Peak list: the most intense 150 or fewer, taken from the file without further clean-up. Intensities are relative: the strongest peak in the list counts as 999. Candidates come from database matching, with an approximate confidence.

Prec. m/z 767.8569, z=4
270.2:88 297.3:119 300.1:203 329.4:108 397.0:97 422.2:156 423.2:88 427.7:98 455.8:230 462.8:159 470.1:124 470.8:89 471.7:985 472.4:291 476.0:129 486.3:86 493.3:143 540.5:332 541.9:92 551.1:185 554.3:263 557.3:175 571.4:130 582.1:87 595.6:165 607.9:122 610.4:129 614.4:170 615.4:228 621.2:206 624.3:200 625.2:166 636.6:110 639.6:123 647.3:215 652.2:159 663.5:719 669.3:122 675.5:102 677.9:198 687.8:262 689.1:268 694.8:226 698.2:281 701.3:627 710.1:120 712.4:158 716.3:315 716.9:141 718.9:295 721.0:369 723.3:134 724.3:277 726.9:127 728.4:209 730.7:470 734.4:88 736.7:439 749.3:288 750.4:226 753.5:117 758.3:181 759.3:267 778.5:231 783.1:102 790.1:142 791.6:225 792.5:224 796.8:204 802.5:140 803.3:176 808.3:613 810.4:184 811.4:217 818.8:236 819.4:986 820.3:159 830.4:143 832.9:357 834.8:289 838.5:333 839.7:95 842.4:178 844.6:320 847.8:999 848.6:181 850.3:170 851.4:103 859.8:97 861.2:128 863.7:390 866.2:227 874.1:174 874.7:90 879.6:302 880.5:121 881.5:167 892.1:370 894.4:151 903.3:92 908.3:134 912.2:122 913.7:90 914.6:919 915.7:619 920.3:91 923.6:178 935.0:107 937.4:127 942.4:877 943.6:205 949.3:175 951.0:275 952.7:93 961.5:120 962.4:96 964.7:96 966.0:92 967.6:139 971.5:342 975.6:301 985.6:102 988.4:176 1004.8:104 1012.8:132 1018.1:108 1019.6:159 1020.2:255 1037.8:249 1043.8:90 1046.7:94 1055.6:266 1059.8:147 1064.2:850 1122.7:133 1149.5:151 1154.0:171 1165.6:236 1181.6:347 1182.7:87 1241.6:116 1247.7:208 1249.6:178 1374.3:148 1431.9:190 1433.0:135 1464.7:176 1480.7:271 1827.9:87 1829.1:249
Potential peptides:
1. GLPGPPGAP(+15.99)GPQGFQGPP(+15.99)GEP(+15.99)GEP(+15.99)GASGPMGPR	0.30
2. other	0.70
Neutral mass: 3067.398 Da
Assignments: [(557.3, "y5"), (614.4, "y6"), (701.3, "y7"), (942.4, "y10"), (471.7, "y10²⁺"), (1241.6, "y13"), (819.4, "y17²⁺"), (847.8, "y18²⁺"), (912.2, "y19²⁺"), (985.6, "y20²⁺"), (422.2, "b5"), (647.3, "b8"), (716.3, "b16²⁺"), (850.3, "b19²⁺"), (1827.9, "b20"), (1064.2, "b23²⁺"), (914.6, "b20²⁺ or b11"), (943.6, "y10 iso1")]

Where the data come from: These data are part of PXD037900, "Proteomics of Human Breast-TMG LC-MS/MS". Triton X-100 decellularization, freeze-drying; urea/ProteaseMAX solubilization, DTT/chloroacetamide, trypsin/LysC digestion, C18 SPE cleanup; nanoLC (PepMap C18) on LTQ-Orbitrap Elite, data-dependent MS/MS. Protein cleavage by trypsin. MS/MS fragmentation: CID. Fragment m/z values are accurate only to about 0.5.